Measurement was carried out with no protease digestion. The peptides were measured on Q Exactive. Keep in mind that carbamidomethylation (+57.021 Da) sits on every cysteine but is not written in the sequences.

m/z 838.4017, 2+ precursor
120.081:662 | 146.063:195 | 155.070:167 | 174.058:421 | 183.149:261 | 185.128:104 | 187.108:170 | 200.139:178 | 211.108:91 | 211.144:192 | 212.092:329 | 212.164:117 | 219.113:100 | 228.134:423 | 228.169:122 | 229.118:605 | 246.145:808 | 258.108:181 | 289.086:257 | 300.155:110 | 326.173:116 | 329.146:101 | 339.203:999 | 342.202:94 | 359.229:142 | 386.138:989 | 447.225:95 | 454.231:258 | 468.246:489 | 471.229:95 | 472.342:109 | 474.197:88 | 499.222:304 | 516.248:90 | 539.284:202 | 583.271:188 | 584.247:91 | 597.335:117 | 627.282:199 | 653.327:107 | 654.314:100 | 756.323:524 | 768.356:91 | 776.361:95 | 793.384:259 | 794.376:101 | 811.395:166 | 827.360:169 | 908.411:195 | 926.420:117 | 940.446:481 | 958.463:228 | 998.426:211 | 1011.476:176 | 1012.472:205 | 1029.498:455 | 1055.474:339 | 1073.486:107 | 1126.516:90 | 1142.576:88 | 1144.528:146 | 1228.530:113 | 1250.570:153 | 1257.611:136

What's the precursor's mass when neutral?
It is 1674.789 Da, since (m/z − 1.00728) × 2 gives that value.

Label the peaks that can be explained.
120.08: imm(F), 146.06: a1, 174.06: b1, 228.13: y2-H2O, 229.12: y2-NH3, 246.15: y2, 289.09: b2, 326.17: internal-DPL, 329.15: internal-QEA, 339.20: internal-PLQ, 342.20: y3-NH3, 359.23: y3, 386.14: b3, 454.23: internal-DPLQ, 468.25: internal-PLQE, 471.23: a4, 499.22: b4, 539.28: internal-PLQEA, 627.28: b5, 653.33: internal-PLQEAN, 756.32: b6, 827.36: b7, 998.43: b9, 1228.53: b11-H2O

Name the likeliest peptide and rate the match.
(ac)-MDPLQEANGTFALNL
ID confidence: firm, 99%

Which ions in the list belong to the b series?
b1, b2, b3, b4, b5, b6, b7 and b9.

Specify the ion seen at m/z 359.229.
The peak at m/z 359.229 is the ion y3, which here means the last 3 residues (LNL), charge 1+.

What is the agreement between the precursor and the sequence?
Calc. m/z 838.4034, error -2.1 ppm.

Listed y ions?
y2 and y3.